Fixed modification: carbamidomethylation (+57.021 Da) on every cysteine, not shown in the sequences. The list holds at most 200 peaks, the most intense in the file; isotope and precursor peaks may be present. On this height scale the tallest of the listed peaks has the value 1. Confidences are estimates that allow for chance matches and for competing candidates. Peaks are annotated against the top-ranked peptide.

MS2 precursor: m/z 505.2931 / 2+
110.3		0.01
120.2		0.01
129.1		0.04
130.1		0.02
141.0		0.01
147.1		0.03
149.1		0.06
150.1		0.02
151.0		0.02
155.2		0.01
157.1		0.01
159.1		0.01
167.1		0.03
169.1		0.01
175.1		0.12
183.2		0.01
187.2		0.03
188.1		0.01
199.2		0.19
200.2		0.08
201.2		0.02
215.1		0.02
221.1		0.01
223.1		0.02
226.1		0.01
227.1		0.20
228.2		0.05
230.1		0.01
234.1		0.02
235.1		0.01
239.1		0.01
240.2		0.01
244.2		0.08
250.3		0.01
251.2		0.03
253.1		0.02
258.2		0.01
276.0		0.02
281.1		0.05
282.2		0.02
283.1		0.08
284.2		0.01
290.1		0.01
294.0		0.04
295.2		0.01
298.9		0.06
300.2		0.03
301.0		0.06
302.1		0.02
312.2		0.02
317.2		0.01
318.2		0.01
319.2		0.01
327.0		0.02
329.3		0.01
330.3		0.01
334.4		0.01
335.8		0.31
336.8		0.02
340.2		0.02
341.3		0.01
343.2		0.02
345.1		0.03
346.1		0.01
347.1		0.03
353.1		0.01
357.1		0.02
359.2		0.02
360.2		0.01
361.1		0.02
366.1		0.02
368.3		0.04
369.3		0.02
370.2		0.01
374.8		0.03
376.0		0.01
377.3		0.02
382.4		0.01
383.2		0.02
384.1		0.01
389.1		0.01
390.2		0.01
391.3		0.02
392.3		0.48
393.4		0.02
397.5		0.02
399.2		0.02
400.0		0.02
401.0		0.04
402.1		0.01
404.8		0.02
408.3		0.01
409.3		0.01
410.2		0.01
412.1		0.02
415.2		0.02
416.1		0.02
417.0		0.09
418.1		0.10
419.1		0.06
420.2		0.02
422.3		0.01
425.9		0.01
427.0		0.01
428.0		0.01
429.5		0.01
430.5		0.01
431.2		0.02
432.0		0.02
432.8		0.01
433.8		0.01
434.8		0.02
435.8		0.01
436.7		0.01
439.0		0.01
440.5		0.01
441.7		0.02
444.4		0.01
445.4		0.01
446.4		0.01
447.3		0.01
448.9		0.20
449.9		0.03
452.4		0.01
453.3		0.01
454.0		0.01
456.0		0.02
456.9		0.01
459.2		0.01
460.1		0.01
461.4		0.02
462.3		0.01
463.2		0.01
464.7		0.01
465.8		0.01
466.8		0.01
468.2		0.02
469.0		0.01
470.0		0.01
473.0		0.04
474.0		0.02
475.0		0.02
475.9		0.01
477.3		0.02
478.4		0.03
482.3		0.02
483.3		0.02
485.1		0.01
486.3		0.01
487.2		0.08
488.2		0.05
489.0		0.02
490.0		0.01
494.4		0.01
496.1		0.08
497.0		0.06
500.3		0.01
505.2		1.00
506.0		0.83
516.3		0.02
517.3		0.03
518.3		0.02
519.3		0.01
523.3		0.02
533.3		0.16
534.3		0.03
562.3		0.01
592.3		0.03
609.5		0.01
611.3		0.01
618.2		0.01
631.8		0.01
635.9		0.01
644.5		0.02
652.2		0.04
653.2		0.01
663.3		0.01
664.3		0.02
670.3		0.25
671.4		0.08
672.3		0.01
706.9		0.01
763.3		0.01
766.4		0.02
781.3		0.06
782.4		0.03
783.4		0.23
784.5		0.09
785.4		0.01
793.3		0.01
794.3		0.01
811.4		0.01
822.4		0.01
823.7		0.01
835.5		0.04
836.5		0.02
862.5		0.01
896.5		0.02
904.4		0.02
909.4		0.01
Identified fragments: y6++ (392.3); y5++ (335.8); y5 (670.3); y6 (783.4); y7++ (448.9); b2 (227.1); a2 (199.2); y4 (533.3); y1 (175.1); y3 (418.1); y6 iso1 (784.5); y5 iso1 (671.4); b7 (835.5); y4 iso1 (534.3); b5 (592.3); y7 (896.5); b7 iso1 (836.5); b4 (477.3); b3 (340.2)
Proposed sequence: LLLHDKDR (99%)
Elemental formula: C44H76N14O13 | Mass error: +0.0 ppm | Matched intensity: 33% | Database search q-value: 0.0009 | Protein: Seizure 6-like protein (SEZ6L, Q9BYH1) | Taxon: Homo sapiens

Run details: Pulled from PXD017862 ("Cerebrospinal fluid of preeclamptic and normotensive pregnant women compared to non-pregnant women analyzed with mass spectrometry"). The sample was obtained from Homo sapiens. The sample: material: cerebrospinal fluid; clinical group: non-pregnant. The sample was digested using trypsin. Instrument = Orbitrap Fusion Lumos; fragmentation = HCD. Fragment m/z values are accurate only to about 0.5.